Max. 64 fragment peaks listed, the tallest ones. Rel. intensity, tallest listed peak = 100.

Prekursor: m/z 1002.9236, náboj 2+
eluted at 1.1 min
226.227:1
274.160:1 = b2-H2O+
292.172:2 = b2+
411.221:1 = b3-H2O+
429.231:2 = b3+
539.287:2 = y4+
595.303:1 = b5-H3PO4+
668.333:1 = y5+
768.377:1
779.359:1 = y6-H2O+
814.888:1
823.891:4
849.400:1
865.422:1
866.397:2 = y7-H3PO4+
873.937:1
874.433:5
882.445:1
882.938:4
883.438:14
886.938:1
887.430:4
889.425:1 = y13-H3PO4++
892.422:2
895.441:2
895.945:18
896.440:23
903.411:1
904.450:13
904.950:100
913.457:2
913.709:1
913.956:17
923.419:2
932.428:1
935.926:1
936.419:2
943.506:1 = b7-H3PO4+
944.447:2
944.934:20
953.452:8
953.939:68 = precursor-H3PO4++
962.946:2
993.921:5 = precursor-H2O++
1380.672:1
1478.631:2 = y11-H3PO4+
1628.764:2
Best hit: ER[Label:13C(6)]HPS[Phospho]WR[Label:13C(6)]S[Phospho]EETQER[Label:13C(6)]
Match probability: 0.90
Not ruled out: nothing close
Formula: C57[13C]18H117N27O33P2 | Calculated monoisotopic mass: 2003.8386 Da | Matched intensity: 26% | Cleavages seen: 4 of 13 | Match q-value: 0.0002 | Protein match: Eukaryotic translation initiation factor 4B (EIF4B, P23588) | Position in protein: 402-415 | Protein's organism: Homo sapiens | Measured neutral mass: 2003.833 Da | Residues the ladder does not order: E1-R2, P4-E9, T11-R14

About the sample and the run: Sample species: Homo sapiens. Recorded for this sample: strain: Jurkat (CD22BBz CAR clone) co-incubated with NALM6; material: cells; time: 15 min co-incubation; extract: phosphopeptides (TiO2 and Fe-NTA enrichment); fraction: high pH fraction 6. Digestion: trypsin. The peptide ions were fragmented by HCD; the mass spectrometer was Q Exactive HF-X.